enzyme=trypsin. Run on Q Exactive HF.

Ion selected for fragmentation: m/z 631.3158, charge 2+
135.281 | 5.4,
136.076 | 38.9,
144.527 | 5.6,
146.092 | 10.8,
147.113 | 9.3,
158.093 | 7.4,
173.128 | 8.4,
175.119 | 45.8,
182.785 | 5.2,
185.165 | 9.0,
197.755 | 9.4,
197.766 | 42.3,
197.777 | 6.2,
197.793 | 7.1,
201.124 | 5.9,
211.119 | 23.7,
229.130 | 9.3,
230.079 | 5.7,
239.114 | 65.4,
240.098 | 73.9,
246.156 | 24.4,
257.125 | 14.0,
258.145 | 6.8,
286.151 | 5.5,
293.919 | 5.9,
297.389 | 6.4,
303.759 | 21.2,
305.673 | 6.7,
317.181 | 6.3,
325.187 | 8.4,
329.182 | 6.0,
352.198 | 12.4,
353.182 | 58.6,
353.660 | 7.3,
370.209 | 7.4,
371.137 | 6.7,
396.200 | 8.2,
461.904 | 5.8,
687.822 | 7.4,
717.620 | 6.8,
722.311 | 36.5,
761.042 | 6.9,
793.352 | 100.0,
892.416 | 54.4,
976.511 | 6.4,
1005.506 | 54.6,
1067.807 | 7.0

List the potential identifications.
1. QQLVASMEEAR - 99%

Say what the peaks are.
158.093 is y1-NH3; 175.119 is y1; 229.130 is a2; 239.114 is b2-H2O; 240.098 is b2-NH3; 246.156 is y2; 257.125 is b2; 258.145 is int VAS; 352.198 is b3-H2O; 353.182 is b3-NH3; 370.209 is b3; 722.311 is y6; 793.352 is y7; 892.416 is y8; 1005.506 is y9